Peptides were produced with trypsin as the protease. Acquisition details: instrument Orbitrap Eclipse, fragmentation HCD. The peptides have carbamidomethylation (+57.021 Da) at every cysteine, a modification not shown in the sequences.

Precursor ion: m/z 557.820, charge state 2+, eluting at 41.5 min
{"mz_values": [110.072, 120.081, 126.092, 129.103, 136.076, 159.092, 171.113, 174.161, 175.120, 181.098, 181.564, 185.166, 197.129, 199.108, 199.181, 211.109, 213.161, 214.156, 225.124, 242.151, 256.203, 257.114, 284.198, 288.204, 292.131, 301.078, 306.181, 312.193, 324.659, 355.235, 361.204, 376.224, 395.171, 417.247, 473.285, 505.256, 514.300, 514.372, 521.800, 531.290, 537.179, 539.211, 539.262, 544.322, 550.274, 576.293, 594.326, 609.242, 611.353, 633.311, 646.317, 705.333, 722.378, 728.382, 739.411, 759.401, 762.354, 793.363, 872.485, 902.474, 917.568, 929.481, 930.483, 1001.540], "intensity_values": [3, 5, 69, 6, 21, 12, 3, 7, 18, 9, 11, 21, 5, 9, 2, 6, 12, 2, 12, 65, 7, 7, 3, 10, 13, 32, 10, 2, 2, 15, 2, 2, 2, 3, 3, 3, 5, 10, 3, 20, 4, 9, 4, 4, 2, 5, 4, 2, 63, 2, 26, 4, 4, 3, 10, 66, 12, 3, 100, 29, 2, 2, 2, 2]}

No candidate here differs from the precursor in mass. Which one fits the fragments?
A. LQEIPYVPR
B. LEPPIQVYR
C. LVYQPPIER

C, sequence LVYQPPIER. Number of matched b and y ions: 3 for A, 3 for B and 10 for C.

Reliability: very high
Fragment ions:
- 136.076: Imm-Y
- 175.120: y1
- 185.166: a2
- 213.161: b2
- 306.181: y5²⁺
- 361.204: y6-H2O²⁺
- 376.224: b3
- 417.247: y3
- 514.300: y4
- 594.326: y5-NH3
- 611.353: y5
- 739.411: y6
- 902.474: y7
- 1001.540: y8